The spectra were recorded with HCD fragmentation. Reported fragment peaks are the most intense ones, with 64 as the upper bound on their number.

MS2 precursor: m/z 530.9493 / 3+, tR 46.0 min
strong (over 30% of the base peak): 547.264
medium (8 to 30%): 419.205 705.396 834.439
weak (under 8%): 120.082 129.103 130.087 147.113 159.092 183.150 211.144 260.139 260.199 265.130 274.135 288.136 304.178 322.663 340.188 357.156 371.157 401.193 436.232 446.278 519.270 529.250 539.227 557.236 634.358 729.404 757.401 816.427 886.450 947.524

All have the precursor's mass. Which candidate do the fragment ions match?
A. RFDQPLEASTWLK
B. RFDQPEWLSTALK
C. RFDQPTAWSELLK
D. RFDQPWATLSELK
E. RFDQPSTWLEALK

Answer: A
Matches among the b and y ions: 14 for A, 8 for B, 8 for C, 8 for D and 8 for E.

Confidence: 99%
Fragment matches: [(120.082, "F immonium"), (129.103, "y1-H2O"), (130.087, "y1-NH3"), (147.113, "y1"), (159.092, "W immonium"), (183.150, "internal PL-CO"), (211.144, "internal PL"), (260.139, "internal TW-CO"), (260.199, "y2"), (265.130, "b4-H2O++"), (274.135, "b4++"), (288.136, "internal TW"), (304.178, "b2"), (322.663, "b5++"), (340.188, "internal PLE"), (401.193, "b3-H2O"), (419.205, "b3"), (446.278, "y3"), (519.270, "a4"), (529.250, "b4-H2O"), (547.264, "b4"), (634.358, "y5"), (705.396, "y6"), (729.404, "a6"), (757.401, "b6"), (816.427, "y7-H2O"), (834.439, "y7"), (886.450, "b7"), (947.524, "y8")]